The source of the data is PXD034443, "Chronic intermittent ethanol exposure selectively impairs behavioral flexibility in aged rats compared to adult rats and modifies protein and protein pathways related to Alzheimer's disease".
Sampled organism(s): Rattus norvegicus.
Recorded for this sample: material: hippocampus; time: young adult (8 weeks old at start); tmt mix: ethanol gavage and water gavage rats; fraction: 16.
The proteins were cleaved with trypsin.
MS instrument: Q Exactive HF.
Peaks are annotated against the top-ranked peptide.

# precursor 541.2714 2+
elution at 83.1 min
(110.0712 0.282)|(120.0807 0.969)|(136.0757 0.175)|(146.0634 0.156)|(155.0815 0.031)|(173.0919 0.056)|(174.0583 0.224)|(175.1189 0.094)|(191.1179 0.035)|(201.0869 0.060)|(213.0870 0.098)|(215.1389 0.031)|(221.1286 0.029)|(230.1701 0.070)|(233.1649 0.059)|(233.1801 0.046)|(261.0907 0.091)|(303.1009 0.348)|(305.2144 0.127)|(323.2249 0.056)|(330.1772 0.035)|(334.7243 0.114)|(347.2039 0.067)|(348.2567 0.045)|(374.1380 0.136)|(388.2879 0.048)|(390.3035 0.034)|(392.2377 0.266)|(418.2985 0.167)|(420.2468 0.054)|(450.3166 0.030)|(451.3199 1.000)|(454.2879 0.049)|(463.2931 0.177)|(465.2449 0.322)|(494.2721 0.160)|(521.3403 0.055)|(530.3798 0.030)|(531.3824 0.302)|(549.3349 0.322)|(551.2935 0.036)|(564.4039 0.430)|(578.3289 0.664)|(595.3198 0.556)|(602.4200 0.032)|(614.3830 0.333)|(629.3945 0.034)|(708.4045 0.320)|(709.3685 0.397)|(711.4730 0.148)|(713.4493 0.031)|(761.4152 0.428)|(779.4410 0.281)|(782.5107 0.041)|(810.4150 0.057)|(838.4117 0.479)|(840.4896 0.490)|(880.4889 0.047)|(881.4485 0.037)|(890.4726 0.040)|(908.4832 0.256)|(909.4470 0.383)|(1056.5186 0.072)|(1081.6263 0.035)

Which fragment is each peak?
175.12 y1 +R | 347.20 y3 +TA | 494.27 y4 +F | 595.32 y5 +T | 708.40 y6 +I | 779.44 y7 +A | 908.48 y8 +E | 174.06 b1 +(ac)-M | 303.10 b2 +E | 374.14 b3 +A | 330.18 y3-NH3 | 890.47 y8-H2O | 146.06 a1 | 120.08 imm F

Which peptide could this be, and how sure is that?
(ac)-MEAITFTAR
Confidence in the match: 99%

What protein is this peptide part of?
TBC1 domain family member 1 (Tbc1d1, A0A8I5ZMX5), residues 1 to 9.